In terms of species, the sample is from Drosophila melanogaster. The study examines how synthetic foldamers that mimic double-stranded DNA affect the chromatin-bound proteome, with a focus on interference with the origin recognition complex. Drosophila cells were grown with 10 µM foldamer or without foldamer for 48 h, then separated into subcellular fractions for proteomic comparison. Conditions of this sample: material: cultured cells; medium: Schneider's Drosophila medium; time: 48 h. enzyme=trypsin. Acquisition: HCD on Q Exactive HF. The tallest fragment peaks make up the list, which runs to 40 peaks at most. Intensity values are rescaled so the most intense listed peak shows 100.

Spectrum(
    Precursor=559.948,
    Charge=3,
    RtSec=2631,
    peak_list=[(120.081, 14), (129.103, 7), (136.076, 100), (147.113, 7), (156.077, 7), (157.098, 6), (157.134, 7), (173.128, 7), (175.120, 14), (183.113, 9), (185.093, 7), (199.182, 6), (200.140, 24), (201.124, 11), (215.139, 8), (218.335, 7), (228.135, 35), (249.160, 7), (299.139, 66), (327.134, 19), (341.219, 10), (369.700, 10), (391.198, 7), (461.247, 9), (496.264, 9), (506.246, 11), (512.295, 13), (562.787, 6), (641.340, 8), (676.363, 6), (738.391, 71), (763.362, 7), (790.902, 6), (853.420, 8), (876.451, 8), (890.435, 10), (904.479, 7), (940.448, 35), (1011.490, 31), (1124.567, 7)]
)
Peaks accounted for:
imm(Y)	136.076
int. TV-CO	173.128
y1	175.120
int. TV-H2O	183.113
int. LN-CO	200.140
int. TV	201.124
int. LN	228.135
a2	299.139
b2	327.134
int. LNL	341.219
y6^2	369.700
int. YLN	391.198
y9^2	506.246
y4	512.295
y10^2	562.787
y5	641.340
y12^2	676.363
b6	738.391
y7	853.420
b8	940.448
y9	1011.490
y10	1124.567
Shortlist:
* YYLNLASDPEHTVR | almost certain
PTMs: none
Cleavages seen: 9 of 13
From protein: E3 ubiquitin-protein ligase listerin (Ltn1, Q9VW09)
Position in protein: 115-128
Taxon: Drosophila melanogaster
Precursor neutral mass: 1676.822 Da
Stretches of unproven order: L3-N4, H11-V13